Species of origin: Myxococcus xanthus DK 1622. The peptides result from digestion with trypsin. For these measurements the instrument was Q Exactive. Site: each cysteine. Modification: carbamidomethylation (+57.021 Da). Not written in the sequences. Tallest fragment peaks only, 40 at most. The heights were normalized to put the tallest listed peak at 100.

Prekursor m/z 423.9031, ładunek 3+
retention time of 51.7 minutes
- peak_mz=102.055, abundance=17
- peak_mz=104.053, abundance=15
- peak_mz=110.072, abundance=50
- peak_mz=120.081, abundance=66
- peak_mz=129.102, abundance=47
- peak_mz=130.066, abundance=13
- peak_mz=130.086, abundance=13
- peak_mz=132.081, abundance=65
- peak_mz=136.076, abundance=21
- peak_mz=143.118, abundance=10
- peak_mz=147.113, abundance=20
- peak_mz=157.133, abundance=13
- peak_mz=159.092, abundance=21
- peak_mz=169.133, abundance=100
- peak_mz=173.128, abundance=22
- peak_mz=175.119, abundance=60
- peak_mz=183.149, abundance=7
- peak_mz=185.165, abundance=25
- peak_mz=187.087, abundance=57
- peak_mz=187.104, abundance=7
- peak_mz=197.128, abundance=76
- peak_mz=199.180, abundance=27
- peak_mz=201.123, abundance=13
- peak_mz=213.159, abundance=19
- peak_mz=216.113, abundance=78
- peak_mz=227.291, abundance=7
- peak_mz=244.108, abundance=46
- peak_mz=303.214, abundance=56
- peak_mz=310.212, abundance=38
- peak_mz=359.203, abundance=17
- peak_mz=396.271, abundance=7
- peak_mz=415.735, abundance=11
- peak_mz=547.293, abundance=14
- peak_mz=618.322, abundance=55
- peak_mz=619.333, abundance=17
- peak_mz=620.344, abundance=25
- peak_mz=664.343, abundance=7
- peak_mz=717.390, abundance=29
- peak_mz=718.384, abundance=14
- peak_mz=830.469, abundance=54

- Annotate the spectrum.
  175.12 (y1+ +R), 303.21 (y2+ +K), 618.32 (y5+ +AED), 717.39 (y6+ +V), 359.20 (y6++), 830.47 (y7+ +L), 415.74 (y7++), 244.11 (b2+ +GW), 216.11 (a2+), 310.21 (int(PVL)), 102.06 (E immonium), 159.09 (W immonium)

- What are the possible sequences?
  GWPVLVAEDKR
Est. probability: 99%